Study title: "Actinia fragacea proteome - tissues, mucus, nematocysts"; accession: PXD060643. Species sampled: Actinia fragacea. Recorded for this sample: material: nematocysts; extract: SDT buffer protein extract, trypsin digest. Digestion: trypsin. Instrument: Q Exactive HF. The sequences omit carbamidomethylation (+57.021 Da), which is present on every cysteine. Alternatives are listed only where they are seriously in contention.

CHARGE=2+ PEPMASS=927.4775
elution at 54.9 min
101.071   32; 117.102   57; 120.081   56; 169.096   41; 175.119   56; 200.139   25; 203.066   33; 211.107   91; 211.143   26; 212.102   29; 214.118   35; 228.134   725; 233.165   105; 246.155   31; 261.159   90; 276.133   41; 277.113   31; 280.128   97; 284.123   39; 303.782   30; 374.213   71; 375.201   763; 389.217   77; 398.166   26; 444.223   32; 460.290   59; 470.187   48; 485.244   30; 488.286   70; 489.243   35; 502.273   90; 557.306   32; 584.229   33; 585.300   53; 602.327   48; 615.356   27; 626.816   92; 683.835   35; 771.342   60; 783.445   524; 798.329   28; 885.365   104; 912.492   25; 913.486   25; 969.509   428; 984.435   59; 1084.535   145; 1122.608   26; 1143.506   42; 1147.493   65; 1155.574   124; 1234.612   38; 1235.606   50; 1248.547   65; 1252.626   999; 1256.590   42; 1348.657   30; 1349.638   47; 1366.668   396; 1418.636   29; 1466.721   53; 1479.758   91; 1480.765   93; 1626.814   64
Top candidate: VQFINPADGEPAIQGAAR
Posterior probability: 0.99
Next best: -
Modified residues: none; Calculated mass: 1852.9432 Da; Precursor error: -1.5 ppm; Share of listed intensity explained: 85%; Bonds covered: 14 of 17; Residues the ladder does not order: V1-Q2, P11-A12, G15-A16
Fragment ions:
imm(Q)	101.07
imm(F)	120.08
internal PA	169.10
y1	175.12
a2	200.14
b2-NH3	211.11
internal NP	212.10
b2	228.13
internal FI-CO	233.17
y2	246.16
internal FI	261.16
internal QF	276.13
internal PAD	284.12
y4	374.21
b3	375.20
internal QFI	389.22
internal NPAD	398.17
a4	460.29
internal PADGE	470.19
y5-NH3	485.24
b4	488.29
y5	502.27
b5-NH3	585.30
b5	602.33
y6	615.36
y13 2+	626.82
y14 2+	683.84
y8	783.45
y9	912.49
y10	969.51
y11	1084.54
y12	1155.57
y13-H2O	1234.61
y13-NH3	1235.61
y13	1252.63
y14-H2O	1348.66
y14-NH3	1349.64
y14	1366.67
y15	1479.76
y15 isotope	1480.77
y16	1626.81